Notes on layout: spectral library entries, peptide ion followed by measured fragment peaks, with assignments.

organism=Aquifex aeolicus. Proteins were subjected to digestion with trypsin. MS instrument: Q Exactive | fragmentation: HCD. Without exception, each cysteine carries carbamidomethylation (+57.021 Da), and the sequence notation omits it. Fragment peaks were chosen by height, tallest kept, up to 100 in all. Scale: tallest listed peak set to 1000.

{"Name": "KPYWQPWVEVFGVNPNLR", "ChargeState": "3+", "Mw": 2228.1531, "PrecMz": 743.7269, "mass_to_charge": [159.091, 166.087, 175.119, 183.149, 185.129, 185.165, 187.107, 197.128, 199.180, 201.123, 205.096, 213.159, 214.118, 215.138, 219.149, 226.155, 227.101, 227.175, 229.118, 233.128, 233.164, 237.122, 240.132, 243.134, 244.165, 255.144, 256.143, 261.122, 261.159, 272.169, 284.139, 299.060, 301.058, 304.164, 328.186, 352.182, 401.240, 415.198, 447.203, 456.241, 458.753, 471.240, 479.748, 482.268, 493.745, 499.299, 501.273, 512.249, 514.320, 543.280, 575.272, 607.801, 613.342, 657.335, 699.381, 701.352, 703.355, 705.353, 712.412, 725.393, 726.392, 739.376, 745.407, 752.400, 752.859, 758.382, 768.361, 769.432, 813.395, 842.458, 858.409, 874.465, 882.452, 899.475, 906.472, 916.499, 930.453, 932.468, 956.487, 958.489, 986.491, 1009.495, 1010.512, 1015.563, 1041.511, 1066.544, 1067.533, 1085.560, 1087.540, 1138.566, 1139.591, 1144.610, 1202.619, 1214.598, 1217.551, 1225.613, 1226.599, 1243.661, 1313.673, 1518.778], "I": [191, 43, 212, 52, 40, 45, 38, 43, 63, 184, 67, 58, 46, 122, 53, 38, 37, 65, 199, 47, 92, 40, 39, 54, 45, 78, 97, 69, 87, 69, 176, 95, 63, 44, 41, 42, 56, 37, 42, 102, 46, 42, 108, 72, 75, 436, 137, 111, 40, 70, 79, 109, 366, 87, 152, 50, 300, 58, 202, 51, 83, 42, 79, 47, 54, 52, 42, 1000, 57, 53, 49, 41, 58, 46, 39, 950, 42, 54, 43, 64, 192, 42, 50, 210, 38, 50, 79, 175, 70, 54, 51, 202, 42, 313, 41, 120, 48, 92, 139, 40], "assignment": ["W immonium", "", "y1", "", "", "", "", "", "", "int VE-CO", "int FG", "", "int VN", "", "", "b2", "", "", "int VE", "int PY-CO", "", "", "", "", "", "", "int PW-CO", "int PY", "", "", "int PW", "", "", "int VFG", "int VEV", "b5 2+", "", "int WVE", "int PYW", "", "y8 2+", "", "", "y4-NH3", "b7 2+", "y4", "", "int PWVE", "", "b8 2+", "", "b9 2+", "y5", "b10 2+", "", "", "b5", "", "y6", "", "", "", "", "y7-NH3", "", "int PWVEVF", "", "y7", "", "", "", "", "", "y8-NH3", "", "y8", "", "", "", "a7", "b7", "", "", "y9", "", "", "b8-H2O", "b8", "", "", "", "y10", "", "b9", "", "", "", "", "b10", ""]}
Reliability: confident